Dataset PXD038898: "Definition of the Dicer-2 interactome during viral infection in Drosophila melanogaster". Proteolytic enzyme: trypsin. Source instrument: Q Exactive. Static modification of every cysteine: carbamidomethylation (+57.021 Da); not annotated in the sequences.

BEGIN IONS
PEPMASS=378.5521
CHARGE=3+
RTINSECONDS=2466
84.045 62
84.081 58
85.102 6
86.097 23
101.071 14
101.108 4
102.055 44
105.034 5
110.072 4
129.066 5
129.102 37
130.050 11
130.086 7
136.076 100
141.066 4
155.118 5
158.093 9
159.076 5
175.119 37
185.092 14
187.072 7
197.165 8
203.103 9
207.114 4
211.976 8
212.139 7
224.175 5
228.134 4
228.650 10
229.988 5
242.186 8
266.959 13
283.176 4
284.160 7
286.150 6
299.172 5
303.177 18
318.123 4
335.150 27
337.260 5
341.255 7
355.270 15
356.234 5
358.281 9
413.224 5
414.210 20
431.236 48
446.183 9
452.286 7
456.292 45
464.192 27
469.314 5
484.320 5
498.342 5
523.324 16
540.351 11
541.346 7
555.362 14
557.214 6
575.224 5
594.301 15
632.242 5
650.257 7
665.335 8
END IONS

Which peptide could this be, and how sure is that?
{"KLVQAYQQR": 0.99}

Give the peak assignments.
  136.076 immonium Y
  84.045 immonium Q-NH3
  84.081 immonium K-NH3
  431.236 y3
  175.119 y1
  86.097 immonium L/I
  414.210 y3-NH3
  303.177 y2
  523.324 b5-NH3
  594.301 y4
  101.071 immonium Q
  540.351 b5
  158.093 y1-NH3
  665.335 y5
  242.186 b2
  341.255 b3
  452.286 b4-NH3
  286.150 y2-NH3
  299.172 int VQA
  413.224 y3-H2O
  224.175 b2-H2O
  469.314 b4
  101.108 a1